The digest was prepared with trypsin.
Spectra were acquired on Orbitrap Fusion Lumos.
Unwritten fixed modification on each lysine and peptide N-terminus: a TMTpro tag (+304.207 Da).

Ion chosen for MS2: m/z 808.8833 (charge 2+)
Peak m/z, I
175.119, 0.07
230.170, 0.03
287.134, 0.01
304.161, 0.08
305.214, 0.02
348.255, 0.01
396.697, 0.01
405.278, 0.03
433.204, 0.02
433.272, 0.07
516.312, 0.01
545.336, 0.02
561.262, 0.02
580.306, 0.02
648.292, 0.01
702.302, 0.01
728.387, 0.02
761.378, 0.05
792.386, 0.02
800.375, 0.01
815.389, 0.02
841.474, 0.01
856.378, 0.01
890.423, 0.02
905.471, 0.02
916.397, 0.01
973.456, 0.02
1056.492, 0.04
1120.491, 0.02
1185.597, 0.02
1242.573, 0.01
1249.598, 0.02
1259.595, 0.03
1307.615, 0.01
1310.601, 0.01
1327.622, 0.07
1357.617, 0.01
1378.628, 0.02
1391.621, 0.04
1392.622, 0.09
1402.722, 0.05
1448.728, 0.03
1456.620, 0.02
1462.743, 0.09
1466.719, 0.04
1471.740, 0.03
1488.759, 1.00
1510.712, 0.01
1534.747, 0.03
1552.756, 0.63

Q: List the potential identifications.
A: QM(ox)M(ox)ELSQEER
P(correct): 99%

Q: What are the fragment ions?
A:
175.12 → y1
287.13 → y2-NH3
304.16 → y2
305.21 → tag ion
405.28 → a1
433.20 → y3
433.27 → b1
516.31 → b2-CH4SO
561.26 → y4
580.31 → b2
648.29 → y5
761.38 → y6
792.39 → b4-CH4SO
800.38 → parent-NH3++
856.38 → b4
890.42 → y7
905.47 → b5-CH4SO
973.46 → y8-CH4SO
1056.49 → b6
1120.49 → y9-CH4SO
1249.60 → b8-CH4SO

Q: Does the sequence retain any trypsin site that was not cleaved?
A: It has none.